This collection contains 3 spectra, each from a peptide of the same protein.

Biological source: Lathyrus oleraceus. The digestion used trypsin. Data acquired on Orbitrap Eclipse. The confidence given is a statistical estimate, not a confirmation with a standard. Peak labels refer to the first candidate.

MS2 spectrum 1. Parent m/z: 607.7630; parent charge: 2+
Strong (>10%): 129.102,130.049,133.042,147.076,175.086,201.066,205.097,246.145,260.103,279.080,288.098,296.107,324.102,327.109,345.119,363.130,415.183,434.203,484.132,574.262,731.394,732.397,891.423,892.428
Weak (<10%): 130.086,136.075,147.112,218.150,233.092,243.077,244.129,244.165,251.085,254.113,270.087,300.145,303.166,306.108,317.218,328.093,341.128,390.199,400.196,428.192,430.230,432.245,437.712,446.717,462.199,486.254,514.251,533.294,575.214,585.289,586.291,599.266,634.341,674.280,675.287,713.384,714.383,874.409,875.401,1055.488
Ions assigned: 147.112 (y1+), 218.150 (y2+), 317.218 (y3+), 432.245 (y4+), 533.294 (y5+), 634.341 (y6+), 731.394 (y7+), 891.423 (y8+), 324.102 (b2+), 484.132 (b3+), 129.102 (y1-H2O+), 130.086 (y1-NH3+), 713.384 (y7-H2O+), 133.042 (a1+), 296.107 (a2+), 415.183 (int(PTTD)), 514.251 (int(PTTDV)), 585.289 (int(PTTDVA)), 136.075 (imm Y)
Interpretation: C(cam)YC(cam)PTTDVAK (firm, 99%)

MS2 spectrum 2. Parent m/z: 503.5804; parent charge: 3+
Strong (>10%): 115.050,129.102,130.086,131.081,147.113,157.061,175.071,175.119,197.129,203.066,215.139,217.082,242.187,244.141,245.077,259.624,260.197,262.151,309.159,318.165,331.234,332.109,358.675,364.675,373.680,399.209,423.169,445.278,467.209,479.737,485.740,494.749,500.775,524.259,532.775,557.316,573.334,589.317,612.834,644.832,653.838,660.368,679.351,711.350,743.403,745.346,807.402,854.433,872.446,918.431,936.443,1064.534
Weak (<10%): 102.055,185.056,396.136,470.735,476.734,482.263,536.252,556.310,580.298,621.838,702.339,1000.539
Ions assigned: 147.113 (y1+), 260.197 (y2+), 331.234 (y3+), 445.278 (y4+), 573.334 (y5+), 660.368 (y6+), 807.402 (y7+), 936.443 (y8+), 1064.534 (y9+), 532.775 (y9++), 589.317 (y10++), 653.838 (y11++), 711.350 (y12++), 203.066 (b2+), 332.109 (b3+), 129.102 (y1-H2O+), 130.086 (y1-NH3+), 242.187 (y2-H2O+), 556.310 (y5-NH3+), 743.403 (y7-CH4SO+), 872.446 (y8-CH4SO+), 918.431 (y8-H2O+), 1000.539 (y9-CH4SO+), 500.775 (y9-CH4SO++), 524.259 (y9-NH3++), 557.316 (y10-CH4SO++), 621.838 (y11-CH4SO++), 644.832 (y11-H2O++), 679.351 (y12-CH4SO++), 185.056 (b2-H2O+), 175.071 (a2+), 217.082 (int(DE-CO)), 245.077 (int(DE)), 102.055 (imm E)
Interpretation: SDELKEM(ox)SQNALK (firm, 99%)

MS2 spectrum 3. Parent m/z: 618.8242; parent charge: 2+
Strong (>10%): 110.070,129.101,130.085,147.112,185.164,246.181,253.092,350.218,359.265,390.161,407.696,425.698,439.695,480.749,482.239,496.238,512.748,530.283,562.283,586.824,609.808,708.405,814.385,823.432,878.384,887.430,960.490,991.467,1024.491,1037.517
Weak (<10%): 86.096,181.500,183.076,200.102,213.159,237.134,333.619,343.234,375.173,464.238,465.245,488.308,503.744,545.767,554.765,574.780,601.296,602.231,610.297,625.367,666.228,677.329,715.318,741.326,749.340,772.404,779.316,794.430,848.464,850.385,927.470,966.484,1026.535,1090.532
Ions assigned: 147.112 (y1+), 246.181 (y2+), 359.265 (y3+), 488.308 (y4+), 625.367 (y5+), 772.404 (y6+), 887.430 (y7+), 1024.491 (y8+), 512.748 (y8++), 562.283 (y9++), 213.159 (b2+), 350.218 (b3+), 465.245 (b4+), 749.340 (b6+), 375.173 (b6++), 878.384 (b7+), 439.695 (b7++), 991.467 (b8+), 496.238 (b8++), 1090.532 (b9+), 545.767 (b9++), 129.101 (y1-H2O+), 130.085 (y1-NH3+), 708.405 (y6-CH4SO+), 823.432 (y7-CH4SO+), 960.490 (y8-CH4SO+), 480.749 (y8-CH4SO++), 503.744 (y8-H2O++), 530.283 (y9-CH4SO++), 814.385 (b7-CH4SO+), 927.470 (b8-CH4SO+), 1026.535 (b9-CH4SO+), 185.164 (a2+), 850.385 (a7+), 586.824 (precursor-CH4SO++), 237.134 (int(VH)), 253.092 (int(HD)), 86.096 (imm L/I), 110.070 (imm H)
Interpretation: IVHDM(ox)HELVK (firm, 99%)

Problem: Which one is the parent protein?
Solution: monogalactosyldiacylglycerol synthase (KIW84_060695, A0A9D4W2X5, Pisum sativum).

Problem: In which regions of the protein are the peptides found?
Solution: CYCPTTDVAK (297-306), SDELKEMSQNALK (490-502), IVHDMHELVK (512-521).

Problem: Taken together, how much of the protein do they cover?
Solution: Sequence coverage: 33/533 residues, 6%.